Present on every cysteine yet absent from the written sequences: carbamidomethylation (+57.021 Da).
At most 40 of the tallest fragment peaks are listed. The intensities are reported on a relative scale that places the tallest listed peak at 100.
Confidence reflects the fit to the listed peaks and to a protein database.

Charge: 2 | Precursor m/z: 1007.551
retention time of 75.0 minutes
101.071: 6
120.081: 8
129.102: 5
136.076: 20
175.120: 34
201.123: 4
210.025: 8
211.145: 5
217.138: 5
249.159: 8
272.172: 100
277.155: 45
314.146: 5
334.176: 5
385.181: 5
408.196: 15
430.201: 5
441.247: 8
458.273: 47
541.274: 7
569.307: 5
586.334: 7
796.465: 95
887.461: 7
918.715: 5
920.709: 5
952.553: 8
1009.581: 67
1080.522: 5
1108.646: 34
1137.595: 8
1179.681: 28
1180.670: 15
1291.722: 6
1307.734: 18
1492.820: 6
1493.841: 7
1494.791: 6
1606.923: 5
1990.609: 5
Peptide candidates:
1. YLMLGQQAVGGVPIQPSVR as its M+1 isotope: 90%
Chemical formula: C90H149N25O25S
Matched intensity: 68%
Bonds covered: 12 of 18
Neutral mass: 2013.087 Da (M+1 peak)
Ions assigned: 796.465 y7, 1009.581 y10, 458.273 y4, 277.155 b2, 175.120 y1, 1108.646 y11, 1179.681 y12, 136.076 Imm-Y, 1307.734 y13, 408.196 b3, 441.247 y4-NH3, 952.553 y9, 249.159 a2, 586.334 y5, 1492.820 y15, 101.071 Imm-Q, 211.145 int(PI), 385.181 int(GQQA), 569.307 y5-NH3, 314.146 int(GQQ)

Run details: Species of origin: Homo sapiens. Proteins were proteolysed with trypsin. Fragmentation technique: HCD.